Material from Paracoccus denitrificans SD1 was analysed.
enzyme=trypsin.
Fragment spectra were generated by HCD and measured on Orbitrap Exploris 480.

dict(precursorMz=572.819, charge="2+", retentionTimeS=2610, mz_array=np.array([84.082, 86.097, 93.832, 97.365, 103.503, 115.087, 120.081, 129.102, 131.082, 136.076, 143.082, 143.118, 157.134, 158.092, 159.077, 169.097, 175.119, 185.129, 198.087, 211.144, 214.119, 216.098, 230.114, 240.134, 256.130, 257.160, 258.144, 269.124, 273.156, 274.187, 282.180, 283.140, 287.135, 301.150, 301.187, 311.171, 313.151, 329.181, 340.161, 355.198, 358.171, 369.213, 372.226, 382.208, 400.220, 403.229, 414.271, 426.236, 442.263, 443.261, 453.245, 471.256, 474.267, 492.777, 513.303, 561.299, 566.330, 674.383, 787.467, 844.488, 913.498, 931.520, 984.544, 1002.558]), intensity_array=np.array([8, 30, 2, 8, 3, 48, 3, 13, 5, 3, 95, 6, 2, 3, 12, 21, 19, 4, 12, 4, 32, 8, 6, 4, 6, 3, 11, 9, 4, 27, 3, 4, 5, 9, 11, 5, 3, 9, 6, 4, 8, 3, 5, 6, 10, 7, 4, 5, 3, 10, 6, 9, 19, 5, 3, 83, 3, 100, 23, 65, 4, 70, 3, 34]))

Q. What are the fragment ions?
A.
* 175.119 = y1
* 274.187 = y2
* 403.229 = y3
* 474.267 = y4
* 561.299 = y5
* 674.383 = y6
* 787.467 = y7
* 844.488 = y8
* 931.520 = y9
* 1002.558 = y10
* 143.082 = b2
* 214.119 = b3
* 301.150 = b4
* 358.171 = b5
* 471.256 = b6
* 158.092 = y1-17
* 257.160 = y2-17
* 329.181 = y6-17(2+)
* 984.544 = y10-18
* 492.777 = y10-18(2+)
* 283.140 = b4-18
* 340.161 = b5-18
* 453.245 = b6-18
* 566.330 = b7-18
* 115.087 = a2
* 273.156 = a4
* 443.261 = a6
* 131.082 = int(AS-28)
* 159.077 = int(AS)
* 198.087 = int(ASG-18)
* 216.098 = int(ASG)
* 230.114 = int(AAS)
* 240.134 = int(SGL-18)
* 258.144 = int(SGL)
* 287.135 = int(AASG)
* 86.097 = immonium L/I

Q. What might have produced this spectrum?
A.
* AAASGLLSAEVR (prob. 0.99)

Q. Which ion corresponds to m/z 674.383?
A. m/z 674.383: y6, the last 6 residues (LSAEVR), charge 1+.

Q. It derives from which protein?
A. Translation initiation factor IF-2 (infB, A1B587), residues 739 to 750.